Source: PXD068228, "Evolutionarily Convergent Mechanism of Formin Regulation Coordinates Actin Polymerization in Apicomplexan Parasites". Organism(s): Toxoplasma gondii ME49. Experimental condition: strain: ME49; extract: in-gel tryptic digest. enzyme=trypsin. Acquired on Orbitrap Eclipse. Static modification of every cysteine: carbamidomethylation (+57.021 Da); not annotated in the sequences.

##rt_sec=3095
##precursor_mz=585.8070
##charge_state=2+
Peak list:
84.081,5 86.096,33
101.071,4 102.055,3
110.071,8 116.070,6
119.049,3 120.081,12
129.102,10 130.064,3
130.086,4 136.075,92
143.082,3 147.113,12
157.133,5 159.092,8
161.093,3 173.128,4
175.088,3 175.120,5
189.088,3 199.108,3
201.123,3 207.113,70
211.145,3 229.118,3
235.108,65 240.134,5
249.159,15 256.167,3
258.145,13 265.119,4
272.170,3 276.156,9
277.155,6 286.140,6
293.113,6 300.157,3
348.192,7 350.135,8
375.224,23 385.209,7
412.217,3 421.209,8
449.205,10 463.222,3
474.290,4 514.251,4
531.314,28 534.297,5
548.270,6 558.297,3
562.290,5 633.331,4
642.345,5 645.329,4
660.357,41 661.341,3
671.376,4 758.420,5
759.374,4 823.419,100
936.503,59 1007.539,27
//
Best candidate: YAIYEGVVEK
ID confidence: 99%
Mods: none
Chemical formula: C55H83N11O17
Theoretical neutral mass: 1169.5968 Da
Mass error: +2.2 ppm
Explained intensity: 83%
From protein: RNA helicase (TGME49_312280, A0A125YKC6)
Location: 240-249
Assigned peaks:
823.419  y7
136.075  Y immonium
207.113  a2
235.108  b2
936.503  y8
660.357  y6
86.096  L/I immonium
531.314  y5
1007.539  y9
375.224  y3
249.159  IY-CO internal
258.145  y2-H2O
147.113  y1
449.205  YEGV internal
129.102  y1-H2O
276.156  y2
350.135  YEG internal
348.192  b3
385.209  EGVV internal
293.113  YE internal
286.140  EGV internal
277.155  IY internal
642.345  y6-H2O
84.081  K-NH3 immonium
130.086  y1-NH3
474.290  y4
265.119  YE-CO internal
256.167  GVV internal
201.123  VE-CO internal
229.118  VE internal
102.055  E immonium
412.217  y7 2+
463.222  IYEG internal